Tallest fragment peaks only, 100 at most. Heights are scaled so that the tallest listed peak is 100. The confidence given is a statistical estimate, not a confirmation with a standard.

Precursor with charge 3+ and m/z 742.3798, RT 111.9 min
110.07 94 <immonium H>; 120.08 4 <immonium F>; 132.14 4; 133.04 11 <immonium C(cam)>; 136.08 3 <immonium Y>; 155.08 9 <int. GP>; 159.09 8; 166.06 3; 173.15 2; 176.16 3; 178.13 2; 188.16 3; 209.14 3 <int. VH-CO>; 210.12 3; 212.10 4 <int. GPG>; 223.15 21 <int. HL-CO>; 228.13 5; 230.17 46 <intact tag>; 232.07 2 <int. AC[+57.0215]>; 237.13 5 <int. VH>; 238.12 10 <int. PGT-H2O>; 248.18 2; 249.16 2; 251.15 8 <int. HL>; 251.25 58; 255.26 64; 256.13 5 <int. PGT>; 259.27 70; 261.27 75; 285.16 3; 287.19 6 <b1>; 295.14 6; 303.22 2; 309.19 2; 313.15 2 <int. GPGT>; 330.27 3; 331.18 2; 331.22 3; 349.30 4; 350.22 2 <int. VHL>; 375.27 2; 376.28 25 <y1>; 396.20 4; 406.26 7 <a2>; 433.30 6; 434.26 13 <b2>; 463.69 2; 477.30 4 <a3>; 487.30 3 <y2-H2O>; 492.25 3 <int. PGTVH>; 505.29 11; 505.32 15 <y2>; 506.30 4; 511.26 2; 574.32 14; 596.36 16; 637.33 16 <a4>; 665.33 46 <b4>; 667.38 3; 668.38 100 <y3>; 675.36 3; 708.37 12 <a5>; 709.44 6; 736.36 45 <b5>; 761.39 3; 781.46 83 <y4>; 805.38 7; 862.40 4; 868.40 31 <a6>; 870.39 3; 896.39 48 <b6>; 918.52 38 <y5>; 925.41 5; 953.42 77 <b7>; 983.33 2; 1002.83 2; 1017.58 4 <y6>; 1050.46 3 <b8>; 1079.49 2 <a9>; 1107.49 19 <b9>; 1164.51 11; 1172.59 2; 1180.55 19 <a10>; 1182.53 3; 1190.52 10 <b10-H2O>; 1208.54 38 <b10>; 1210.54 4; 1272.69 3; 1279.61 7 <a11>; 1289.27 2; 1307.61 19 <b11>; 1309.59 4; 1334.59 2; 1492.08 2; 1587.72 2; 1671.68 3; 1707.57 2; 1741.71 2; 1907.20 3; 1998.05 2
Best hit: [+229.1629]-GFAC[+57.0215]AC[+57.0215]GPGTVHLYEK[+229.1629]
Estimated probability: 99%
Molecular formula: C93[13C]8H155N23[15N]2O27S2
Theoretical neutral mass: 2224.1175 Da
Share of listed intensity explained: 66%
Order not fixed by the main ion series: A3-C4

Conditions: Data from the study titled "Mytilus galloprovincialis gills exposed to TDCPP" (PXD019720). The origin of the sample is Mytilus galloprovincialis. Sample conditions: run type: fraction series; material: gills; mixed conditions: control, solvent control (acetone) and TDCPP 10 µg/L at 7 and 28 days; extract: high pH reversed-phase peptide fraction; fraction: fraction 6. Enzyme used for proteolysis: trypsin. MS used: LTQ Orbitrap Elite.